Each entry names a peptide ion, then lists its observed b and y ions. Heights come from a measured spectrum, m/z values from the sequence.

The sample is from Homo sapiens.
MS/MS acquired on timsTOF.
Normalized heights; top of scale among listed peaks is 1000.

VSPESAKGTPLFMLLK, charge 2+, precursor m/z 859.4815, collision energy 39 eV
[284.160,1000] (b3)|[413.203,711] (b4)|
[500.235,564] (b5)|[699.367,196] (b7)|
[756.389,669] (b8)|[954.489,423] (b10)|
[1305.760,166] (y12)|[1434.802,172] (y13)

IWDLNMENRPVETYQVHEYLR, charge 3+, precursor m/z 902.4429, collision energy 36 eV
[300.171,555] (b2)|[359.188,404] (y5++)|
[415.198,226] (b3)|[451.266,306] (y3)|
[472.751,385] (y7++)|[528.282,283] (b4)|
[580.309,211] (y4)|[586.779,219] (b9++)|
[642.325,140] (b5)|[669.328,355] (y10++)|
[717.368,215] (y5)|[749.361,404] (b12++)|
[773.365,226] (b6)|[816.436,328] (y6)|
[845.439,336] (y13++)|[902.408,566] (b7)|
[902.460,423] (y14++)|[944.495,132] (y7)|
[945.446,577] (b15++)|[994.980,374] (b16++)|
[1016.451,98] (b8)|[1032.502,355] (y16++)|
[1063.510,377] (b17++)|[1089.523,355] (y17++)|
[1128.031,347] (b18++)|[1146.066,177] (y18++)|
[1203.579,1000] (y19++)|[1208.606,87] (y9)

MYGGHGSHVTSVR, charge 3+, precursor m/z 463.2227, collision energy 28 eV
[274.187,89] (y2)|[349.701,113] (y6++)|
[361.219,80] (y3)|[393.217,161] (y7++)|
[421.728,251] (y8++)|[462.267,217] (y4)|
[463.701,142] (b9++)|[490.257,295] (y9++)|
[518.768,190] (y10++)|[547.279,669] (y11++)|
[561.336,407] (y5)|[607.275,57] (b12++)|
[628.810,1000] (y12++)|[690.266,102] (b7)|
[698.394,339] (y6)|[785.426,193] (y7)|
[827.325,134] (b8)|[842.448,492] (y8)|
[1036.528,46] (y10)|[1093.550,107] (y11)

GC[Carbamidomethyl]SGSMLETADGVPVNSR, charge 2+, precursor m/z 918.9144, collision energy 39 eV
[572.315,1000] (y5)|[580.185,290] (b6)|
[728.405,660] (y7)|[822.312,680] (b8)|
[994.397,920] (b10)|[1015.517,580] (y10)|
[1144.559,350] (y11)|[1257.643,300] (y12)|
[1265.514,630] (b13)

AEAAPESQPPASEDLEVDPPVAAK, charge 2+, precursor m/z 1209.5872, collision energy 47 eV
[582.361,667] (y6)|[697.388,608] (y7)|
[784.347,1000] (b8)|[1136.522,794] (b12)|
[1634.827,422] (y16)

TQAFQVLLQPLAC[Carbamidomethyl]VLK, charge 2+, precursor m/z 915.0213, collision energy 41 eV
[230.114,600] (b2)|[301.151,892] (b3)|
[359.265,502] (y3)|[448.219,590] (b4)|
[519.296,497] (y4)|[576.278,477] (b5)|
[590.333,451] (y5)|[675.346,354] (b6)|
[788.430,1000] (b7)|[800.470,533] (y7)|
[901.514,246] (b8)|[928.528,943] (y8)|
[1029.573,374] (b9)|[1041.613,374] (y9)|
[1154.697,313] (y10)|[1239.710,251] (b11)|
[1253.765,215] (y11)|[1310.747,431] (b12)|
[1381.824,333] (y12)|[1599.929,272] (y14)

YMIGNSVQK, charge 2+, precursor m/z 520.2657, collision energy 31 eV
[275.171,264] (y2)|[295.111,308] (b2)|
[374.240,236] (y3)|[408.195,403] (b3)|
[461.272,283] (y4)|[465.217,239] (b4)|
[575.315,792] (y5)|[579.260,283] (b5)|
[632.336,1000] (y6)|[666.292,204] (b6)|
[745.420,836] (y7)|[765.360,299] (b7)|
[876.461,862] (y8)|[893.419,107] (b8)

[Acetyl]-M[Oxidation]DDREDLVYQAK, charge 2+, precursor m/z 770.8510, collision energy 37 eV
[218.150,224] (y2)|[346.208,362] (y3)|
[509.272,1000] (y4)|[576.208,197] (b4)|
[608.340,121] (y5)|[705.251,315] (b5)|
[721.424,177] (y6)|[820.278,250] (b6)|
[836.451,250] (y7)|[933.362,435] (b7)|
[965.494,141] (y8)|[1032.430,585] (b8)|
[1195.494,424] (b9)|[1323.552,115] (b10)|
[1351.649,315] (y11)|[1394.589,126] (b11)

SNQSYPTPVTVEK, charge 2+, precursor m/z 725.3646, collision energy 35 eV
[330.141,430] (b3)|[375.224,620] (y3)|
[417.173,1000] (b4)|[476.271,262] (y4)|
[580.236,369] (b5)|[672.393,257] (y6)|
[773.440,212] (y7)|[778.337,391] (b7)|
[870.493,553] (y8)|[1033.556,224] (y9)|
[1120.589,408] (y10)|[1174.574,307] (b11)

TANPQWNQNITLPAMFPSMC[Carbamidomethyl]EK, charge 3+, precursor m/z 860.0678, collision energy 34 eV
[287.135,230] (b3)|[436.186,392] (y3)|
[449.694,336] (y7++)|[512.246,477] (b5)|
[515.214,345] (y8++)|[599.259,1000] (y10++)|
[698.326,417] (b6)|[751.311,579] (y6)|
[812.369,174] (b7)|[898.380,294] (y7)|
[1029.420,221] (y8)|[1054.470,302] (b9)|
[1100.457,251] (y9)|[1167.554,345] (b10)|
[1197.510,383] (y10)|[1310.594,532] (y11)|
[1381.686,140] (b12)|[1411.642,196] (y12)

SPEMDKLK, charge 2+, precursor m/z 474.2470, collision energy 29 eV
[314.135,291] (b3)|[388.292,1000] (y3)|
[445.175,364] (b4)|[503.319,394] (y4)|
[634.359,267] (y5)|[688.297,533] (b6)|
[763.402,545] (y6)|[860.455,509] (y7)

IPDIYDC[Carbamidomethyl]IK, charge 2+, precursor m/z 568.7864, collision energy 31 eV
[326.171,601] (b3)|[420.228,143] (y3)|
[535.254,275] (y4)|[698.318,1000] (y5)|
[717.345,225] (b6)|[811.402,457] (y6)|
[877.376,225] (b7)|[926.429,364] (y7)|
[1023.482,306] (y8)

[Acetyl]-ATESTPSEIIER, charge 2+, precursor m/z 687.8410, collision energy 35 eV
[344.145,471] (b3)|[417.246,564] (y3)|
[530.330,328] (y4)|[532.225,294] (b5)|
[659.372,338] (y5)|[746.404,373] (y6)|
[843.457,1000] (y7)|[944.505,265] (y8)|
[1031.537,554] (y9)|[1261.627,245] (y11)

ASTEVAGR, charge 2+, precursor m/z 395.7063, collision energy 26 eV
[303.178,476] (y3)|[389.167,680] (b4)|
[402.246,1000] (y4)|[488.235,228] (b5)|
[531.289,224] (y5)|[616.294,136] (b7)|
[632.336,248] (y6)|[719.368,636] (y7)